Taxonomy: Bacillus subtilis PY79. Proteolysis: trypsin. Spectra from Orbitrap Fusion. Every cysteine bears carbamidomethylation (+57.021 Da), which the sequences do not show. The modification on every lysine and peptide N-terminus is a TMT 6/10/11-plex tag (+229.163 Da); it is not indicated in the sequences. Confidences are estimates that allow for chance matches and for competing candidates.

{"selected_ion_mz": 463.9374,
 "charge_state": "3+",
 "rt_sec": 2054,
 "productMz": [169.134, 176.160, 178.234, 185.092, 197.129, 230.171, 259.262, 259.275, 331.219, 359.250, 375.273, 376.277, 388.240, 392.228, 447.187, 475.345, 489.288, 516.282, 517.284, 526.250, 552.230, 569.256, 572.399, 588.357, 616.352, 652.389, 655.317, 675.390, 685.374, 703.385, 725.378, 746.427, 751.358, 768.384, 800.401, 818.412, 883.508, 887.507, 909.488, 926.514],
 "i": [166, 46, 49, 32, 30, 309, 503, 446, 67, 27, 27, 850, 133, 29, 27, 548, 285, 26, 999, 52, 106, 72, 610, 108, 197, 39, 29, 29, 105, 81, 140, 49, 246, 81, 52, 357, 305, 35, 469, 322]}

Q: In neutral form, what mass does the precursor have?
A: M = (m/z − 1.00728) × 3 = 1388.790 Da.

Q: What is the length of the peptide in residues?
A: 9 residues long.

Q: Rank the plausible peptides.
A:
1) TGEVSDPVK: almost certain

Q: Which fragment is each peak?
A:
169.13	internal-PV-CO
197.13	internal-PV
230.17	tag ion
331.22	b1
359.25	y1-NH3
376.28	y1
388.24	b2
475.35	y2
489.29	a3
517.28	b3
572.40	y3
588.36	a4
616.35	b4
675.39	a5
685.37	b5-H2O
703.39	b5
800.40	b6-H2O
818.41	b6

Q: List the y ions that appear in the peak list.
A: y1, y2 and y3.

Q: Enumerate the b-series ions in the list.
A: b1, b2, b3, b4, b5 and b6.